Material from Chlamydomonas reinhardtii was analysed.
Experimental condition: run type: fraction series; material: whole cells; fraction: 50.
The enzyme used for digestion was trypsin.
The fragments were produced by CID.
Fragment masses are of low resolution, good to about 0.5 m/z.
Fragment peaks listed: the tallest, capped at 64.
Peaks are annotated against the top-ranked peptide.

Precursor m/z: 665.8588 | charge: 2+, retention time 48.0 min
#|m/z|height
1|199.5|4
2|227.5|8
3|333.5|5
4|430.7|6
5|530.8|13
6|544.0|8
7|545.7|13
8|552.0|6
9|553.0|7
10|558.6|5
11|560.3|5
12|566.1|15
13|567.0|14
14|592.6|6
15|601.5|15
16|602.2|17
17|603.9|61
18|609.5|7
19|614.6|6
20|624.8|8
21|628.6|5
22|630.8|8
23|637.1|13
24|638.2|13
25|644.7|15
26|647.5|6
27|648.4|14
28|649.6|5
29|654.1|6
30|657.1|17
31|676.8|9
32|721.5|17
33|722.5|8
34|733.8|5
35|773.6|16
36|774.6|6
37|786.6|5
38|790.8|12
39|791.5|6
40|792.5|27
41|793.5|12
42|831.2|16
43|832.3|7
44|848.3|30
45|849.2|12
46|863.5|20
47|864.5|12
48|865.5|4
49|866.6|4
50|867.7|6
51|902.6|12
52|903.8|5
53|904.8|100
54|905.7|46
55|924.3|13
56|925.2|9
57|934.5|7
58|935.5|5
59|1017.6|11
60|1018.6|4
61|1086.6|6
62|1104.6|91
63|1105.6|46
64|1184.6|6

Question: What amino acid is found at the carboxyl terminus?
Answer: K (lysine).

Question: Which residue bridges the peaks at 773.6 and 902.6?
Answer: Delta = 129.0; match: glutamate (E) (residue mass 129.0).

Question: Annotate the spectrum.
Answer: 430.7 [y(4)] | 545.7 [y(5)] | 644.7 [y(6)] | 773.6 [y(7)] | 902.6 [y(8)] | 1017.6 [y(9)] | 1104.6 [y(10)] | 553.0 [y(10)++] | 609.5 [y(11)++] | 227.5 [b(2)] | 558.6 [b(5)] | 786.6 [b(7)] | 1184.6 [b(11)] | 1086.6 [y(10)-H2O] | 199.5 [a(2)] | 657.1 [prec-H2O++] | 774.6 [y(7) 13C] | 903.8 [y(8) 13C] | 1018.6 [y(9) 13C] | 1105.6 [y(10) 13C]

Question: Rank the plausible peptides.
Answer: LLSDEEVDALVK [confident, 99%]